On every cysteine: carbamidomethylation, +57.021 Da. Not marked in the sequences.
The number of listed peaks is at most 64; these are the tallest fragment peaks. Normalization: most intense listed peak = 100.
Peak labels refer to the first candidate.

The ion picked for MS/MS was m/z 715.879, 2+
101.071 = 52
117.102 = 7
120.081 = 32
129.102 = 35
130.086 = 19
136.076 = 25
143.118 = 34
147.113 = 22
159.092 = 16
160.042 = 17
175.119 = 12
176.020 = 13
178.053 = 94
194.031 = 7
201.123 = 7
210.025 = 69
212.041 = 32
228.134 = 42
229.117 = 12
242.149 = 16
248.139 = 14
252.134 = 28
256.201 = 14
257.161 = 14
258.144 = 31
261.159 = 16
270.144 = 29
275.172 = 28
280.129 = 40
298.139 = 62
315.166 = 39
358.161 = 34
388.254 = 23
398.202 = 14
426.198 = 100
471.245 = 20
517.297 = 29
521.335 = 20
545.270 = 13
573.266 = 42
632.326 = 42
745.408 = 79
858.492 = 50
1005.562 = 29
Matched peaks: 147.11 (y1 +K), 275.17 (y2 +Q), 388.25 (y3 +L), 517.30 (y4 +E), 632.33 (y5 +D), 745.41 (y6 +I), 858.49 (y7 +I), 1005.56 (y8 +F), 298.14 (b3 +(-17.03)-QSV), 426.20 (b4 +Q), 573.27 (b5 +F), 129.10 (y1-H2O), 130.09 (y1-NH3), 257.16 (y2-H2O), 258.14 (y2-NH3), 280.13 (b3-H2O), 270.14 (a3), 398.20 (a4), 545.27 (a5), 201.12 (int(ID-CO)), 228.13 (int(VQ)), 229.12 (int(ID)), 242.15 (int(LQ)), 261.16 (int(FI)), 315.17 (int(SVQ)), 358.16 (int(IDE)), 471.25 (int(IIDE)), 101.07 (Q immonium), 120.08 (F immonium)
Proposed peptide: (-17.03)-QSVQFIIDELQK
Chance of being right: 99%
Runners-up: none
Mods: cyclisation to pyroglutamate on the N-terminus
Elemental formula: C65H103N15O21
Monoisotopic mass: 1429.7453 Da
Explained intensity: 71%
Backbone bonds with an ion: 9 of 11
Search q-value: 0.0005
Measured neutral mass: 1429.743 Da
Residues the ladder does not order: Q1-V3

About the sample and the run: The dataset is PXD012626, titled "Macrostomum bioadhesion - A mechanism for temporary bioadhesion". The sample was obtained from Macrostomum lignano. Conditions of this sample: strain: DV1; material: adhesive footprints. Protein digestion was performed with trypsin. The instrument was Q Exactive, and the fragmentation method was HCD.